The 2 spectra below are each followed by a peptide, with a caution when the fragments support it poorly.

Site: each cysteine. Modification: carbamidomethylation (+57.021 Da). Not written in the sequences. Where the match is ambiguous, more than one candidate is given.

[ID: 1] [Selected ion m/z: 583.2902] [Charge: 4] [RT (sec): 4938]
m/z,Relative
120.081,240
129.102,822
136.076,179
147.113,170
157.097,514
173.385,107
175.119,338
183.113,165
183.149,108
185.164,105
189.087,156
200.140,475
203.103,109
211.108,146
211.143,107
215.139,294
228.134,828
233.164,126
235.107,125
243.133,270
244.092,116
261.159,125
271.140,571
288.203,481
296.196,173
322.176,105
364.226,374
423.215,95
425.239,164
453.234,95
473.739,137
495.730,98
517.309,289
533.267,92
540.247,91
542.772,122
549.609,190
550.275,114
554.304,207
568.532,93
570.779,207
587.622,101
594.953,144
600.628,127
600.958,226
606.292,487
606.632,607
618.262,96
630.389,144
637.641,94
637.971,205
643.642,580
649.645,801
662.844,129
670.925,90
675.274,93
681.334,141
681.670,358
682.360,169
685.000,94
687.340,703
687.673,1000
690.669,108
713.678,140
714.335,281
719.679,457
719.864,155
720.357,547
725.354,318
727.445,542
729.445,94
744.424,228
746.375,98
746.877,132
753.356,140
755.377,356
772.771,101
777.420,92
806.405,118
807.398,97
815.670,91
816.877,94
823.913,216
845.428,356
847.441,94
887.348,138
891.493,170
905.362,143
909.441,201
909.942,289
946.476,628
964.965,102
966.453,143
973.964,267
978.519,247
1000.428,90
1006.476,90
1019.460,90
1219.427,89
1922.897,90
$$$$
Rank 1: [+43.0058]-LNLEGNHANLAGHTYQHEIR
ID confidence: favoured
Also possible: n/a
Peaks accounted for: 175.12 y1, 288.20 y2, 554.30 y4, 682.36 y5, 845.43 y6, 423.22 y6^2+, 946.48 y7, 473.74 y7^2+, 570.78 y9^2+, 606.29 y10^2+, 662.84 y11^2+, 719.86 y12^2+, 755.38 y13^2+, 823.91 y14^2+, 549.61 y14^3+, 587.62 y15^3+, 909.44 y16^2+, 606.63 y16^3+, 973.96 y17^2+, 649.65 y17^3+, 687.34 y18^3+, 725.35 y19^3+, 157.10 b1, 271.14 b2, 1006.48 b9, 533.27 y8-H2O^2+, 746.38 y13-H2O^2+, 746.88 y13-NH3^2+, 964.97 y17-H2O^2+, 129.10 a1, 200.14 internal NL-CO, 215.14 internal LE-CO, 228.13 internal NL, 243.13 internal LE, 136.08 Y immonium, 687.67 y18^3+ isotope, 909.94 y16^2+ isotope

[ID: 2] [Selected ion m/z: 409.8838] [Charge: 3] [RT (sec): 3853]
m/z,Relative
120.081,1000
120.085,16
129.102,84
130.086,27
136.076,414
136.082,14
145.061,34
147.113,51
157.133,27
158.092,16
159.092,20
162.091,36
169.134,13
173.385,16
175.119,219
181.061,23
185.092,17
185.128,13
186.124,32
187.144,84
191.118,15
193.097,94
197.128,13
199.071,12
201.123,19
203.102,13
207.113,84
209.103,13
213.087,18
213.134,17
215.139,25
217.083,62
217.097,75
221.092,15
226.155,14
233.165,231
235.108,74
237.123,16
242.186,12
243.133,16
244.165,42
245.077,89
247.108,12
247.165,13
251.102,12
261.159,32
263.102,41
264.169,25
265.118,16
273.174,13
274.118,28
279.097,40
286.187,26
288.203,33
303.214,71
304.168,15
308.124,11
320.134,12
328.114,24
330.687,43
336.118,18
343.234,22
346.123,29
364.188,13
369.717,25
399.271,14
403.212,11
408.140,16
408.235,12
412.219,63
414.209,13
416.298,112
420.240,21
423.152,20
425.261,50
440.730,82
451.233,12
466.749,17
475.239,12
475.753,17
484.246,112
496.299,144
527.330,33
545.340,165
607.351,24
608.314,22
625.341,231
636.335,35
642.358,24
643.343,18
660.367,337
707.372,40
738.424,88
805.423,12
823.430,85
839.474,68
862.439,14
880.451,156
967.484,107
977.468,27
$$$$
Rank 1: LFSGYDTGVIR
ID confidence: uncertain
Also possible: LFSGYTDGVIR - outside chance
Two adjacent residues could be the other way round.
Peaks accounted for (best match): 175.12 y1, 288.20 y2, 545.34 y5, 273.17 y5^2+, 660.37 y6, 330.69 y6^2+, 823.43 y7, 412.22 y7^2+, 880.45 y8, 440.73 y8^2+, 967.48 y9, 484.25 y9^2+, 261.16 b2, 158.09 y1-NH3, 527.33 y5-H2O, 264.17 y5-H2O^2+, 642.36 y6-H2O, 643.34 y6-NH3, 805.42 y7-H2O, 403.21 y7-H2O^2+, 862.44 y8-H2O, 475.24 y9-H2O^2+, 233.17 a2, 145.06 internal SG, 193.10 internal GY-CO, 199.07 internal DT-H2O, 207.11 internal FS-CO, 217.08 internal DT, 217.10 internal FS-H2O, 221.09 internal GY, 235.11 internal FS, 251.10 internal YD-CO, 279.10 internal YD, 308.12 internal SGY, 336.12 internal GYD, 423.15 internal SGYD, 120.08 F immonium, 136.08 Y immonium

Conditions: Recorded for this sample: organism: human gut microbiota; material: fecal microbes (stool). Proteins were cut into peptides with trypsin. Precursors were fragmented using HCD; instrument: Orbitrap Fusion.